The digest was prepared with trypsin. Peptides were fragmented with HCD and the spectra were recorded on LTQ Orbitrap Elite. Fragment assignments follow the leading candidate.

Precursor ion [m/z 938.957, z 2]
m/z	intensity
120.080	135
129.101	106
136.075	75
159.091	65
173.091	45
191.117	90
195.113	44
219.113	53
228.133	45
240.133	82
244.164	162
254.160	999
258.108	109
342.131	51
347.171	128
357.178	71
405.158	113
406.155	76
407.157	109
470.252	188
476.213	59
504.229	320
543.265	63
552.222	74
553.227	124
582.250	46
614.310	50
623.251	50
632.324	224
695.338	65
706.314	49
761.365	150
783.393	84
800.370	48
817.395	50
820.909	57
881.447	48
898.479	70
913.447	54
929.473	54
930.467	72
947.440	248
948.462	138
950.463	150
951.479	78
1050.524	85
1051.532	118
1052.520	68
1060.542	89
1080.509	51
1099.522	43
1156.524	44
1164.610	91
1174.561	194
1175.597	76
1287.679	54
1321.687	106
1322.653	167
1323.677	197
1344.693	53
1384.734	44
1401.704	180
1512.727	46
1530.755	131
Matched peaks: 504.229 = y5; 632.324 = y6 +K; 761.365 = y7 +E; 947.440 = y8 +W; 1060.542 = y9 +L; 1174.561 = y10 +N; 1287.679 = y11 +I; 1344.693 = y12 +G; 1401.704 = y13 +G; 1530.755 = y14 +E; 219.113 = b2 +FA; 347.171 = b3 +Q; 476.213 = b4 +E; 817.395 = b8; 930.467 = b9 +L; 614.310 = y6-H2O; 1512.727 = y14-H2O; 800.370 = b8-NH3; 913.447 = b9-NH3; 1099.522 = b10-NH3; 820.909 = b15-H2O^2+; 191.117 = a2; 228.133 = GGI internal; 357.178 = EGGI internal; 120.080 = F immonium; 159.091 = W immonium
Rank 1: FAQEGGINLWEKPSTAE
Confidence: 99%
Mods: none | Formula: C84H125N21O28 | Calculated monoisotopic mass: 1875.9003 Da | Bond coverage: 11 of 16 | Neutral mass: 1875.899 Da | Order not shown by the fragments: F1-A2, P13-E17